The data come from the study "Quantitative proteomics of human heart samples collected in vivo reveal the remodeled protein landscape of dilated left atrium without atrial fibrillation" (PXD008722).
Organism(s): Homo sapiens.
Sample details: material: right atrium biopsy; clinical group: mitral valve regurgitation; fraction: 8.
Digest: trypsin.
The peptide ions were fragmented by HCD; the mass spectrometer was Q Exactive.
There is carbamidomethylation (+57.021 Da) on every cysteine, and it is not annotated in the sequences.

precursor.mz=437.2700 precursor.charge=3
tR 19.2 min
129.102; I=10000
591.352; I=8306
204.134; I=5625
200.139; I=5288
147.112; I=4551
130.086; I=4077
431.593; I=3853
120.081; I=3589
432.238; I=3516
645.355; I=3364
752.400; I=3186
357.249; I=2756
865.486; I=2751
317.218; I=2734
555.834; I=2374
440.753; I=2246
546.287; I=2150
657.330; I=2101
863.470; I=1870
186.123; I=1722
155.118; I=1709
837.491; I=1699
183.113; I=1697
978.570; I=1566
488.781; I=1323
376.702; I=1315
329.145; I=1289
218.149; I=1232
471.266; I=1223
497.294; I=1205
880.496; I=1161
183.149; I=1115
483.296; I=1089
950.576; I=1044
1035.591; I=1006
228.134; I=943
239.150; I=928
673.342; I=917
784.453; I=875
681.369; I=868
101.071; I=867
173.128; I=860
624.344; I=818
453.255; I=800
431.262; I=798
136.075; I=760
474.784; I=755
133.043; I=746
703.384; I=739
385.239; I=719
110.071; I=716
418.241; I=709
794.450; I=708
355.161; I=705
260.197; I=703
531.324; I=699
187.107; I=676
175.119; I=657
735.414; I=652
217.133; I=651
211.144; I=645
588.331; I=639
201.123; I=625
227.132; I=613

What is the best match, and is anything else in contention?
1) KAGRIPEQILGK - 0.99

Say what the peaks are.
mz,ion
147.112,y1
204.134,y2
317.218,y3
784.453,y7
555.834,y10(2+)
591.352,y11(2+)
200.139,b2
880.496,b8
440.753,b8(2+)
497.294,b9(2+)
129.102,y1-18
130.086,y1-17
186.123,y2-18
187.107,y2-17
183.113,b2-17
239.150,b3-18
120.081,b3-18(2+)
735.414,b7-17
863.470,b8-17
432.238,b8-17(2+)
488.781,b9-17(2+)
431.262,p-18(3+)
431.593,p-17(3+)
183.149,internal IP-28
211.144,internal IP
355.161,internal PEQ
101.071,immonium Q